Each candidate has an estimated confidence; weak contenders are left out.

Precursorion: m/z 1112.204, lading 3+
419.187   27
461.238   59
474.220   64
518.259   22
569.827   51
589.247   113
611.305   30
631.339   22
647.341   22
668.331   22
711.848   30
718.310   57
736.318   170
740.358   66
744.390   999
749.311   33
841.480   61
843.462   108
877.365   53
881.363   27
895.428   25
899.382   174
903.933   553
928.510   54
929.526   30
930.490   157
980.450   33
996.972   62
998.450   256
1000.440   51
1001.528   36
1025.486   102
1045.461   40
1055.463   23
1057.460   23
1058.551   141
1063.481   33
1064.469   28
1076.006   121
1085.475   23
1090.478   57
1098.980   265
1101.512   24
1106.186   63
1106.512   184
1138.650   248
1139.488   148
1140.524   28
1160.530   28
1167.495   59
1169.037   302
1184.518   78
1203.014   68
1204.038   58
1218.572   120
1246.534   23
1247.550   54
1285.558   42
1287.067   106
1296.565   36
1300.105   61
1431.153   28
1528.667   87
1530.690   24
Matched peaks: y3 (419.187); y4 (518.259); y5 (631.339); y7 (841.480); y8 (928.510); y10 (1138.650); y10 2+ (569.827); b20 2+ (1098.980); b22 2+ (1204.038); b23 2+ (1247.550); y19-NH3 2+ (1025.486); b20-NH3 2+ (1090.478); b24-H2O 2+ (1287.067); parent-H2O 3+ (1106.186); parent-NH3 3+ (1106.512)
First choice: NM[+15.9949]ISDHDLNLVDGGEDNQNVPLSPLLVEDR, low, 60%
Neutral mass: 3333.590 Da
Likely interfering peptide: GSTDIDFYVGETGWPTEGSNYGASVPSVENAK, 3+, precursor 1112.17. Ions: y4 (461.238); b5 (474.220); b6 (589.247); b7 (736.318); y7 (744.390); y8 (843.462); b8 (899.382); y9 (930.490); b9 (998.450); y10 (1001.528); b10 (1055.463); y11 (1058.551); b11 (1184.518); b12 (1285.558); b14 (1528.667)

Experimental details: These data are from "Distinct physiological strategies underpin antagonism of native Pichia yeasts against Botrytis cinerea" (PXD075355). Species listed for the study: Pichia kudriavzevii and Pichia kluyveri. Sample conditions: material: cells from culture; treatment: mono-culture. The protein sample was treated with trypsin for digestion. Instrument of acquisition: timsTOF Pro.